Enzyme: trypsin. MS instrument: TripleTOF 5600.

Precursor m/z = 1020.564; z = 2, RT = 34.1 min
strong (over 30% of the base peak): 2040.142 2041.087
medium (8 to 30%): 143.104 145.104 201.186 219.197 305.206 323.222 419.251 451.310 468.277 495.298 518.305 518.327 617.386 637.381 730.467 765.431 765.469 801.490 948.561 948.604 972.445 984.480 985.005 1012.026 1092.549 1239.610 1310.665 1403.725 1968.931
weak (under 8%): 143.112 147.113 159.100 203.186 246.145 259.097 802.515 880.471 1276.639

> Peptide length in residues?
13 residues long.

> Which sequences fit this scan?
(itraq8)-NVVIAFPDDGAWK(itraq8)
Conf.: 99%
Runners-up: none found

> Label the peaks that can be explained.
451.310 is y1; 637.381 is y2; 880.471 is y5; 1092.549 is y7; 1239.610 is y8; 1310.665 is y9; 419.251 is b1; 518.327 is b2; 617.386 is b3; 730.467 is b4; 801.490 is b5; 948.561 is b6; 1403.725 is b11; 1012.026 is parent-17^2; 305.206 is cleaved tag

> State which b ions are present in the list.
b1, b2, b3, b4, b5, b6 and b11.

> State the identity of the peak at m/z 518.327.
m/z 518.327 is due to b2, that is, the first 2 residues (NV), charge 1+.